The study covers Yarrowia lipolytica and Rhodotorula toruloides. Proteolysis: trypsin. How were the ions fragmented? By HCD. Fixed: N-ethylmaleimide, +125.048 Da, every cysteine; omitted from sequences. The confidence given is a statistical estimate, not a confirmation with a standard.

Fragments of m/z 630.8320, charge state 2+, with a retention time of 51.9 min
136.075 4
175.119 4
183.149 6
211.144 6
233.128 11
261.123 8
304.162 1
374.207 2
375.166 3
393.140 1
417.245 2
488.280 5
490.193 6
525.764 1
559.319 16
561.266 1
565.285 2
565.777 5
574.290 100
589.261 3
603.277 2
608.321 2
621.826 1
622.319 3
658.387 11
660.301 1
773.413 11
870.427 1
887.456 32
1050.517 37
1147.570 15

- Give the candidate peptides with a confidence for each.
  1. IPYNDVAALER (high)

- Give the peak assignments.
  Imm-Y at 136.075; y1 at 175.119; a2 at 183.149; b2 at 211.144; internal-PY-CO at 233.128; internal-PY at 261.123; y2 at 304.162; b3 at 374.207; internal-PYN at 375.166; internal-YND at 393.140; y3 at 417.245; y4 at 488.280; internal-PYND at 490.193; y9++ at 525.764; y5 at 559.319; y10-H2O++ at 565.285; y10-NH3++ at 565.777; y10++ at 574.290; internal-PYNDV at 589.261; b5 at 603.277; precursor-H2O++ at 621.826; precursor-NH3++ at 622.319; y6 at 658.387; internal-PYNDVA at 660.301; y7 at 773.413; y8-NH3 at 870.427; y8 at 887.456; y9 at 1050.517; y10 at 1147.570